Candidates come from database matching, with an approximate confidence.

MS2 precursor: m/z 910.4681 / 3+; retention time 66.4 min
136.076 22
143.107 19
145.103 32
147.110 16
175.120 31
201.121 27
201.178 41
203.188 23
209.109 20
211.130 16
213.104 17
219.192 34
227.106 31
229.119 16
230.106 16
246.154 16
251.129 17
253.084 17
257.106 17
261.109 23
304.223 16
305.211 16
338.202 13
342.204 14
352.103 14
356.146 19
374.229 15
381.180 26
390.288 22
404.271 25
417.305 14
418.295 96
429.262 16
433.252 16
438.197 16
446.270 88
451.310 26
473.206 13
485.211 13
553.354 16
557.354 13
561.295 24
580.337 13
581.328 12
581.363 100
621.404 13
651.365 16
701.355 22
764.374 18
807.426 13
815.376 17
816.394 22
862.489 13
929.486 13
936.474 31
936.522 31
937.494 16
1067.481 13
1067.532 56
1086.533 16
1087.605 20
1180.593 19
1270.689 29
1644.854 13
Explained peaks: 175.120 y1 +R | 246.154 y2 +A | 446.270 y4 +SI | 764.374 y7 +GM(+15.99)N | 418.295 b1 +(+304.21)-I | 581.363 b2 +Y | 1067.532 b6 | 356.146 PEE internal | 136.076 Y immonium | 305.211 intact tag
Plausible peptides: {"(+304.21)-IYPEEMIQTGISAIDGM(+15.99)NSIAR": "90%"}
PTMs: an iTRAQ 8-plex tag on the N-terminus and oxidation on M17 | Formula: C110[13C]7H193N30[15N]O39S2 | Theoretical neutral mass: 2728.3719 Da | Mass error: +3.9 ppm | Backbone bonds with an ion: 7 of 21 | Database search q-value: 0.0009 | Protein: V-type proton ATPase subunit B, brain isoform (Atp6v1b2, P62815) | Location: 164-185 | Protein's organism: Rattus norvegicus

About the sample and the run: The sample was obtained from Rattus norvegicus. Recorded for this sample: strain: Sprague-Dawley; material: whole brain tissue; time: 24 h after surgery; mixed groups: cecal ligation and puncture sepsis and sham surgery. The digestion used trypsin. Measurements were performed with TripleTOF 5600 as the instrument.